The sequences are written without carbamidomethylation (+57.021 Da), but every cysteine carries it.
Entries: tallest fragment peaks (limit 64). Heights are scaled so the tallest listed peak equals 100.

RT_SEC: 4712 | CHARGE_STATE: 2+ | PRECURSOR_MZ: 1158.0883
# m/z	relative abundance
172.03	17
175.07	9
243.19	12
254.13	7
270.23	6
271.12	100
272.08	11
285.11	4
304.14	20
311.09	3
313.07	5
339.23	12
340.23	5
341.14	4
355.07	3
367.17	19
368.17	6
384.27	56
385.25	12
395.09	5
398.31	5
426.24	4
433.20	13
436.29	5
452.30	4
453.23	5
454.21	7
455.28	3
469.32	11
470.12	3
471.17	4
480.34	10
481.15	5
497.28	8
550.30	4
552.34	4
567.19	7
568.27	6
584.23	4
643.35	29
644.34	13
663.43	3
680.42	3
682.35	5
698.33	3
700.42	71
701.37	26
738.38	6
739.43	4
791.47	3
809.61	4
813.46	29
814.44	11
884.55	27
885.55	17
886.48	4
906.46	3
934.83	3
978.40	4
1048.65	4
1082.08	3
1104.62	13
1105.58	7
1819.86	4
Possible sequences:
1. NGVLISNGAGEAQGYALGPLEER (0.99)
Precursor mass error: +2.9 ppm
Precursor neutral mass: 2314.162 Da
Residues the ladder does not order: N1-G2, G8-Q13, G14-Y15, P19-L20
Fragment matches:
175.07,y1
304.14,y2
433.20,y3
643.35,y5
700.42,y6
813.46,y7
884.55,y8
1104.62,y10
172.03,b2
271.12,b3
384.27,b4
497.28,b5
584.23,b6
698.33,b7
682.35,y6-H2O
254.13,b3-NH3
367.17,b4-NH3
480.34,b5-NH3
567.19,b6-NH3
680.42,b7-H2O
738.38,b8-NH3
243.19,a3
469.32,a5
368.17,b4-NH3 isotope
385.25,b4 isotope
644.34,y5 isotope
701.37,y6 isotope
814.44,y7 isotope
885.55,y8 isotope
1105.58,y10 isotope

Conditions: Species in the dataset: Rhizobium sp. Leaf68 and Sphingomonas sp. Leaf257. Protein digestion was performed with trypsin. Spectra from Orbitrap Fusion, fragmentation method HCD. Low-resolution MS/MS; allow 0.5 m/z on fragment masses.